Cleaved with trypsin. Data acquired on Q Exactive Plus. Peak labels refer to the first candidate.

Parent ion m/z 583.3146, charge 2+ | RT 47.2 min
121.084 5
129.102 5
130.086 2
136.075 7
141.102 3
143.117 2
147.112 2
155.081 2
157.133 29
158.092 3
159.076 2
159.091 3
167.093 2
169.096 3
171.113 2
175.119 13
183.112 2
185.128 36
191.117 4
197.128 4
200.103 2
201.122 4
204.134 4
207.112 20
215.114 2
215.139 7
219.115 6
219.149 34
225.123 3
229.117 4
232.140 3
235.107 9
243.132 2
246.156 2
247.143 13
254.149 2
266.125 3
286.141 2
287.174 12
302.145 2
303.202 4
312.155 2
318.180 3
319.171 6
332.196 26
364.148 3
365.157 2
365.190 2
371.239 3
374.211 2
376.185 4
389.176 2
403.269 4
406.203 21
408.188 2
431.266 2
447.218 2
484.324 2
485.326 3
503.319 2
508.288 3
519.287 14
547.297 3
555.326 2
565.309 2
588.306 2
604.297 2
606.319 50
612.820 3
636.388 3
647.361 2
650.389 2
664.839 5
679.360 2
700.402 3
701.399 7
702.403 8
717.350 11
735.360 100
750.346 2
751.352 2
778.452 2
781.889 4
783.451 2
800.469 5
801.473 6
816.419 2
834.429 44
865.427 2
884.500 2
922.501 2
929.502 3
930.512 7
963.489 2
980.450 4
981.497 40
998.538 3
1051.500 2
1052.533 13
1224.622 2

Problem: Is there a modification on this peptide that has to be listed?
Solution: None to report.

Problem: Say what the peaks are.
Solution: y(1) +R = 175.12; y(2) +G = 232.14; y(3) +S = 319.17; y(4) +S = 406.20; y(5) +L = 519.29; y(6) +S = 606.32; y(7) +E = 735.36; y(8) +V = 834.43; y(9) +F = 981.50; y(10) +A = 1052.53; b(2) +LA = 185.13; b(3) +F = 332.20; b(4) +V = 431.27; y(1)-17 = 158.09; y(2)-17 = 215.11; y(3)-17 = 302.15; y(4)-17 = 389.18; y(6)-18 = 588.31; y(7)-18 = 717.35; y(8)-18 = 816.42; y(9)-18 = 963.49; a(2) = 157.13; a(4) = 403.27; internal-SL-18 = 183.11; internal-SL = 201.12; internal-FV-28 = 219.15; internal-VE = 229.12; internal-FV = 247.14; internal-AFV = 318.18; internal-FVE = 376.19

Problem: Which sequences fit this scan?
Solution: LAFVESLSSGR
ID confidence: 99%

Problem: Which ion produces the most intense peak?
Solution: That's y(7) at m/z 735.360, in other words the last 7 residues (ESLSSGR), charge 1+.